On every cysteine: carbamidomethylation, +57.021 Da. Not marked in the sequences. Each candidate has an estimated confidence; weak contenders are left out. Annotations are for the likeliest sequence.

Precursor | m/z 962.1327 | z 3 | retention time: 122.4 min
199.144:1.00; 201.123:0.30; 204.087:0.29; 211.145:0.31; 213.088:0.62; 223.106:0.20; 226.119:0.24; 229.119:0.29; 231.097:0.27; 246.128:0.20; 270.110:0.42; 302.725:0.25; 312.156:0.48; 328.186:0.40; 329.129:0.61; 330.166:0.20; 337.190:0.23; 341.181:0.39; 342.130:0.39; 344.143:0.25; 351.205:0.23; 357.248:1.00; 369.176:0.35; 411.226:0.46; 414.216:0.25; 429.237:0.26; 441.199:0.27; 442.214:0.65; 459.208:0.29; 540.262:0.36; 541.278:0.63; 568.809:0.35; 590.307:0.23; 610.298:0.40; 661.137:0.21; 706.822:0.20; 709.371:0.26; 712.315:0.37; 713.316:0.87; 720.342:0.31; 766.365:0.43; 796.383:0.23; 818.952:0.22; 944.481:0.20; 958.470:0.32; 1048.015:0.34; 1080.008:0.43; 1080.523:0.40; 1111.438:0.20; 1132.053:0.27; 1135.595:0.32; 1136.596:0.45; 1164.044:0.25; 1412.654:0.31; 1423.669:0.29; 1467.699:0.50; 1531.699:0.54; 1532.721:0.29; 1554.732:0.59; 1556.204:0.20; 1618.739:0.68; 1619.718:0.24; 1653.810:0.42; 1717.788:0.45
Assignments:
- b2, 199.144
- internal-GDP, 270.110
- internal-VET-H2O, 312.156
- b3, 328.186
- internal-PAC, 329.129
- internal-VET, 330.166
- y3, 357.248
- b4-H2O, 411.226
- internal-IHY, 414.216
- b4, 429.237
- internal-PACI, 442.214
- internal-VETE, 459.208
- b5-H2O, 540.262
- internal-PACIV, 541.278
- internal-PAPACI, 610.298
- y13++, 766.365
- y8, 958.470
- y19-CH4SO++, 1048.015
- y19++, 1080.008
- y21-CH4SO++, 1132.053
- y21++, 1164.044
- y13-CH4SO, 1467.699
- y13, 1531.699
- y14-CH4SO, 1554.732
- y14, 1618.739
- y15-CH4SO, 1653.810
- y15, 1717.788
Sequence: VVETEPAPACIVSPDTM(ox)IHYEGDPIK
Reliability: highly likely
Alternatives: nothing close
Precursor error: +3.2 ppm
Explained intensity: 53%
Bonds covered: 10 of 25
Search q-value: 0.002
Species: Caenorhabditis elegans
Neutral mass: 2883.376 Da

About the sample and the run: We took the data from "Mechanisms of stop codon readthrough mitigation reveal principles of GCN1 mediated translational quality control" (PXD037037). The study's record names Caenorhabditis elegans and Homo sapiens. For digestion, trypsin was used. MS/MS on Q Exactive HF, fragmentation by HCD.